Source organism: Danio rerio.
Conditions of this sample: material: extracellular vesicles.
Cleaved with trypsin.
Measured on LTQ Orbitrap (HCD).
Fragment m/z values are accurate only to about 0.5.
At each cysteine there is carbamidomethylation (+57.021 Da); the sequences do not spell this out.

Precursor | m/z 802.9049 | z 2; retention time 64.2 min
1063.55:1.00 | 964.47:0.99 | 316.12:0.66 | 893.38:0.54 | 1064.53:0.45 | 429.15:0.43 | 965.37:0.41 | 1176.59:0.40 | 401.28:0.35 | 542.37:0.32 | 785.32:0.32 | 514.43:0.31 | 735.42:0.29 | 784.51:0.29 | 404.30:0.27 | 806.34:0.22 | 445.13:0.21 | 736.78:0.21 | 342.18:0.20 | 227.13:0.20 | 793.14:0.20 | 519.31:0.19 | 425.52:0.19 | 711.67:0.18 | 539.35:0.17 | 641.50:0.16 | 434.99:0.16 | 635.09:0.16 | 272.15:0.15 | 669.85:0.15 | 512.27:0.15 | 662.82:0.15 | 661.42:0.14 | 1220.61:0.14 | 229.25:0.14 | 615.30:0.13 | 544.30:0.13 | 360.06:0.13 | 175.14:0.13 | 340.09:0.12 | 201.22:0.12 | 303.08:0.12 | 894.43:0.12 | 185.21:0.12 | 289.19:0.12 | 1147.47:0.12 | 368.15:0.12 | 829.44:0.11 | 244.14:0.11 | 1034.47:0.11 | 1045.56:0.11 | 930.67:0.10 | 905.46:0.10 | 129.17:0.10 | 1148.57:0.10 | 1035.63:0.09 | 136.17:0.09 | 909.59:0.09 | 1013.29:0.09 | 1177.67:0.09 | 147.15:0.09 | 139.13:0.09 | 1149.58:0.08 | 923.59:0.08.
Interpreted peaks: 147.15 is y1 +K, 404.30 is y4 +GTV, 519.31 is y5 +D, 735.42 is y7 +SE, 806.34 is y8 +A, 893.38 is y9 +S, 964.47 is y10 +A, 1063.55 is y11 +V, 1176.59 is y12 +L, 201.22 is b2 +AE, 316.12 is b3 +D, 429.15 is b4 +L, 542.37 is b5 +L, 641.50 is b6 +V, 129.17 is y1-18, 1045.56 is y11-18, 401.28 is a4, 894.43 is y9 isotope, 965.37 is y10 isotope, 1064.53 is y11 isotope, 1177.67 is y12 isotope
Peptide: AEDLLVASASEDGTVK (0.99)
Formula: C67H113N17O28; Mass error: +0.7 ppm; Explained intensity: 54%; Bonds covered: 11 of 15; Source protein: Telomerase protein component 1 (tep1, A0A8M3AXG0); Neutral mass: 1603.795 Da